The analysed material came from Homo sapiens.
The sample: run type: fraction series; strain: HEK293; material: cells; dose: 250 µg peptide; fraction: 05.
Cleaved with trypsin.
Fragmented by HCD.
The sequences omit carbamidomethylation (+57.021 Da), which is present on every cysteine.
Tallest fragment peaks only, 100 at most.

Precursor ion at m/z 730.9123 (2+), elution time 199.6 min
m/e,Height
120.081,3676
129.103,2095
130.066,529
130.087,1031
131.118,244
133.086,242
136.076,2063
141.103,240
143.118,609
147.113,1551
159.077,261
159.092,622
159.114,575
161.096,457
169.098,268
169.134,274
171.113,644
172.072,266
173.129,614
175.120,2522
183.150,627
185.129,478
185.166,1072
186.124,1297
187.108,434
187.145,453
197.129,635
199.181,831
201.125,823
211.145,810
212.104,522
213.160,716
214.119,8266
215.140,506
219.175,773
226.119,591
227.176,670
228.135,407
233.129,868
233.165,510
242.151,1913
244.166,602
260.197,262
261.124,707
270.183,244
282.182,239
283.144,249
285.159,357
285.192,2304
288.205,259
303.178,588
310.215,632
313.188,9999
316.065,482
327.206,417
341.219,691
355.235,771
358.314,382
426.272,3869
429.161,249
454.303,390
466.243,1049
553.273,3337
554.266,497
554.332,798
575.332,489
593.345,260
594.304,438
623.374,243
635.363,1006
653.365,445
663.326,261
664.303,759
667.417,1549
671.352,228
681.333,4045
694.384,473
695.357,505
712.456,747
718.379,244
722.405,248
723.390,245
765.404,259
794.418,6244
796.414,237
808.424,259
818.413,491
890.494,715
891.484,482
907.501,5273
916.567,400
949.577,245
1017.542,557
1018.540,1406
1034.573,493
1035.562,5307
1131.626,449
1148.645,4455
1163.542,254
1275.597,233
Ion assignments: y1 +R = 175.120, y2 +Q = 303.178, y3 +Y = 466.243, y4 +S = 553.273, y5 +Q = 681.333, y6 +I = 794.418, y7 +L = 907.501, y8 +Q = 1035.562, y9 +L = 1148.645, b2 +[Carbamyl]-GL = 214.119, b3 +V = 313.188, b4 +L = 426.272, b5 +Q = 554.332, b6 +L = 667.417, y5-18 = 663.326, y5-17 = 664.303, y8-18 = 1017.542, y8-17 = 1018.540, y9-17 = 1131.626, a2 = 186.124, a3 = 285.192, p-17^2+ = 722.405, internal-LV-28 = 185.166, internal-LI-28 = 199.181, internal-LV = 213.160, internal-LI = 227.176, internal-LQ = 242.151, internal-VLQ = 341.219, internal-LQL = 355.235, internal-LVLQ = 454.303, Y immonium = 136.076
Candidate sequences:
#1 [Carbamyl]-GLVLQLIQSYQR - 0.99
Mods: carbamylation on the N-terminus | Precursor error: -3.2 ppm | Share of listed intensity explained: 66% | Measured neutral mass: 1459.810 Da